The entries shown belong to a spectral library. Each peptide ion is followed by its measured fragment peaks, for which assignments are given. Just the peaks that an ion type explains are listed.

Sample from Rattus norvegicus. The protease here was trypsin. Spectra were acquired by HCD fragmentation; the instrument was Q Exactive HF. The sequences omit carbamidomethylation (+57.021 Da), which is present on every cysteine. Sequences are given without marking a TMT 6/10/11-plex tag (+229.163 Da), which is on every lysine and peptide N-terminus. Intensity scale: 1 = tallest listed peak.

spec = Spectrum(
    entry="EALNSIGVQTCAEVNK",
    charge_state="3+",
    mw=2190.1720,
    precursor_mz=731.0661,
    ions=[(101.072, 0.23, "imm(Q)"), (133.043, 0.11, "imm(C(cam))"), (230.171, 0.72, "intact tag"), (376.276, 0.78, "y1"), (490.320, 1.00, "y2"), (543.341, 0.15, "b3"), (589.387, 0.59, "y3"), (657.383, 0.29, "b4"), (718.433, 0.51, "y4"), (725.386, 0.12, "precursor-NH3+++"), (726.401, 0.18, "b5-H2O"), (744.411, 0.52, "b5"), (789.469, 0.40, "y5"), (857.495, 0.37, "b6"), (914.519, 0.74, "b7"), (949.500, 0.24, "y6"), (1013.588, 0.52, "b8"), (1050.546, 0.30, "y7")]
)
Confidence: near certain

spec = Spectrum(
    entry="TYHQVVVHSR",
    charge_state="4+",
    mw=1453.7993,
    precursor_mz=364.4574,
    ions=[(101.071, 0.09, "imm(Q)"), (110.072, 1.00, "imm(H)"), (112.087, 0.09, "imm(R-NH3)"), (136.076, 0.12, "imm(Y)"), (158.093, 0.06, "y1-NH3"), (175.119, 0.35, "y1"), (200.109, 0.09, "y3++"), (230.171, 0.31, "intact tag"), (262.150, 0.17, "y2"), (303.223, 0.03, "a1"), (316.175, 0.03, "b3++"), (331.219, 0.10, "b1"), (380.202, 0.19, "b4++"), (382.185, 0.03, "y3-NH3"), (399.209, 0.15, "y3"), (403.737, 0.03, "y7-H2O++"), (429.736, 0.05, "b5++"), (466.293, 0.06, "a2"), (494.287, 0.15, "b2"), (498.279, 0.07, "y4"), (597.349, 0.06, "y5"), (631.343, 0.05, "b3")]
)
Confidence: near certain